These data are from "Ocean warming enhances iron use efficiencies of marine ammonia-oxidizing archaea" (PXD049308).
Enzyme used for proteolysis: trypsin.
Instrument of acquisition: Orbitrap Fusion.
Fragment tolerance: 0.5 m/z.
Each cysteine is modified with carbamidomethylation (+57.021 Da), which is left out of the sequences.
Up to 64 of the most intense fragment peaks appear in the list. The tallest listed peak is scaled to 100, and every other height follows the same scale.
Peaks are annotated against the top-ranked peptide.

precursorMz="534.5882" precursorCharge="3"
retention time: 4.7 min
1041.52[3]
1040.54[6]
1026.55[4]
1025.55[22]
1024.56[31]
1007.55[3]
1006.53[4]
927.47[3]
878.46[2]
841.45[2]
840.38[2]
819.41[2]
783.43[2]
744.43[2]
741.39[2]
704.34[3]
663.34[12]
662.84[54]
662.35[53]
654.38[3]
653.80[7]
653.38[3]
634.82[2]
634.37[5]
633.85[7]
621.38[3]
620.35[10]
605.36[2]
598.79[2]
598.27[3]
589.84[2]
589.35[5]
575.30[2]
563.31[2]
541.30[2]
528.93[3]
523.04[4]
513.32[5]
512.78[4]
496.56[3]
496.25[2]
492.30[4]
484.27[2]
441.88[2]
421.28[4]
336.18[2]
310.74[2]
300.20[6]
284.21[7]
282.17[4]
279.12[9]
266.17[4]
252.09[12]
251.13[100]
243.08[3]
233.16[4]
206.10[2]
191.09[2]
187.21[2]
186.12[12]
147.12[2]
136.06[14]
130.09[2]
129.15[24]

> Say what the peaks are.
129.15 y1-H2O | 136.06 immonium Y | 147.12 y1 | 251.13 a2 | 266.17 y2-H2O | 279.12 b2 | 282.17 y5^2+ | 284.21 y2 | 310.74 y6^2+ | 336.18 b3 | 421.28 y3 | 492.30 y4 | 512.78 y10^2+ | 563.31 y5 | 620.35 y6 | 621.38 y6 isotope | 633.85 y13^2+ | 662.35 y14^2+ | 783.43 y7 | 819.41 b9 | 840.38 y8 | 927.47 y9 | 1006.53 y10-H2O | 1007.55 y10-H2O isotope | 1024.56 y10 | 1025.55 y10 isotope

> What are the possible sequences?
DYGGGKPSGYGAAHHK
Reliability: 99%

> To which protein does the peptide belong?
Small ribosomal subunit protein eS19 (rps19e, A9A642), residues 75 to 90.

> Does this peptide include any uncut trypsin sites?
None present.

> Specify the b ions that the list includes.
b2, b3 and b9.